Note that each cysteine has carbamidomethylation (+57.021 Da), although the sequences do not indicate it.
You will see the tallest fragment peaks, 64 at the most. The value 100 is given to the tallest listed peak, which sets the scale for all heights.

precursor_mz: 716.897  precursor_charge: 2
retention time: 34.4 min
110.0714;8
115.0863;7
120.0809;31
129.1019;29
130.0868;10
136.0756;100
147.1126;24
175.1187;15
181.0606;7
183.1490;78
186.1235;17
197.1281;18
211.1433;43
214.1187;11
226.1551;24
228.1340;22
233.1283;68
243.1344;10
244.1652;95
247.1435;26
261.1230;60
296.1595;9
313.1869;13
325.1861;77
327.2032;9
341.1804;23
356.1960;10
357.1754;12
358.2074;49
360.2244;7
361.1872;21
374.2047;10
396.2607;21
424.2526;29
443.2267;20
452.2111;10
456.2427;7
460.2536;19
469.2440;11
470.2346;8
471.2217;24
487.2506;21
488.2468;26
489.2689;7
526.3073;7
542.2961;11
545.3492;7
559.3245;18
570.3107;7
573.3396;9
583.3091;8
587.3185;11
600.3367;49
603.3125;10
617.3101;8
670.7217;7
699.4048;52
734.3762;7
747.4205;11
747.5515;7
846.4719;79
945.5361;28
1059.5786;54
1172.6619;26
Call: YPLNVFVLENPK
Reliability: very high
Other possibilities: none
Molecular formula: C69H105N15O18
Theoretical neutral mass: 1431.7762 Da
Matched intensity: 86%
Cleavages seen: 10 of 11
From protein: Exported protein 3 (PF3D7_1024800, Q8IJF6)
Protein positions: 1013-1024
Measured neutral mass: 1431.779 Da
Order not fixed by the main ion series: Y1-P2
Annotation: 147.1126: y1 | 244.1652: y2 | 358.2074: y3 | 487.2506: y4 | 600.3367: y5 | 699.4048: y6 | 846.4719: y7 | 945.5361: y8 | 1059.5786: y9 | 1172.6619: y10 | 261.1230: b2 | 374.2047: b3 | 488.2468: b4 | 587.3185: b5 | 734.3762: b6 | 129.1019: y1-H2O | 130.0868: y1-NH3 | 226.1551: y2-H2O | 341.1804: y3-NH3 | 469.2440: y4-H2O | 583.3091: y5-NH3 | 356.1960: b3-H2O | 470.2346: b4-H2O | 471.2217: b4-NH3 | 233.1283: a2 | 460.2536: a4 | 559.3245: a5 | 183.1490: int. PL-CO | 186.1235: int. NV-CO | 211.1433: int. PL | 214.1187: int. NV | 228.1340: int. LN | 243.1344: int. LE | 247.1435: int. VF | 325.1861: int. PLN | 327.2032: int. LNV | 357.1754: int. LEN | 361.1872: int. NVF | 424.2526: int. PLNV | 456.2427: int. VLEN | 489.2689: int. FVLE | 120.0809: Imm-F | 136.0756: Imm-Y

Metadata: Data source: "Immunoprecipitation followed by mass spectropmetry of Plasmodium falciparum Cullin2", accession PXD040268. Sample origin: Plasmodium falciparum 3D7. Sample details: material: asexual blood-stage parasites (saponin-isolated); genotype: PfCullin-2-cDDHA knock-in (HA-tagged); treatment: bait PfCullin-2-HA; extract: anti-HA immunoprecipitate. The digest was prepared with trypsin. Instrument: Q Exactive HF (fragmentation by HCD).